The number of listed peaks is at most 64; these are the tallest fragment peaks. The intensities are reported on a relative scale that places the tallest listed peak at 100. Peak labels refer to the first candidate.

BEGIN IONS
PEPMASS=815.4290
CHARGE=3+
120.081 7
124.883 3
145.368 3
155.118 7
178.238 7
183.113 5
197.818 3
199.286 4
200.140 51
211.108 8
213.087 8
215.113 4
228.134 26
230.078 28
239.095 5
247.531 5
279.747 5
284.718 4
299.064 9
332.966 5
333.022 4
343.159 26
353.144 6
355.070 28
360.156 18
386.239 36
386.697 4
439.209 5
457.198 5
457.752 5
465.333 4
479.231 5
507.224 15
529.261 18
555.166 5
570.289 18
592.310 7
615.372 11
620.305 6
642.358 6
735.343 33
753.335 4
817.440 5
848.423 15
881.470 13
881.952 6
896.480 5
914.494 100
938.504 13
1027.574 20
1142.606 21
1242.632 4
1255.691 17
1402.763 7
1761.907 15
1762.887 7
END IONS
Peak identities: imm F at 120.081 | a2 at 200.140 | b2-NH3 at 211.108 | int. PD at 213.087 | b2 at 228.134 | int. DN at 230.078 | b3 at 343.159 | int. PDF at 360.156 | y4 at 386.239 | b4 at 457.198 | y9 2+ at 457.752 | int. PDFF at 507.224 | int. PSDTK at 529.261 | b5 at 570.289 | y6 at 615.372 | int. PDFFL at 620.305 | y8 at 817.440 | y16 2+ at 881.470 | y9-H2O at 896.480 | y9 at 914.494 | y10 at 1027.574 | y11 at 1142.606 | y12 at 1255.691 | y13 at 1402.763 | y16 at 1761.907
Possible sequences:
1. NLDNLLPDFFLDLPSDTKPAAK, 99%
Modified residues: none | Elemental formula: C112H174N26O35 | Precursor error: +0.7 ppm | Bonds covered: 13 of 21 | Order not fixed by the main ion series: N1-L2, P7-F9, S15-D16, T17-K18, P19-K22

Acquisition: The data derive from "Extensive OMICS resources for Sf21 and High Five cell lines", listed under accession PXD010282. Organisms in this study: Spodoptera frugiperda and Trichoplusia ni. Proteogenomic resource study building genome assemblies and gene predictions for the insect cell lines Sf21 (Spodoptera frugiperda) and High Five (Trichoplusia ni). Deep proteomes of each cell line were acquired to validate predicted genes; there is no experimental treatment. Digested with trypsin. The peak lists were processed by MaxQuant, which moves fragments of known charge to their 1+ m/z.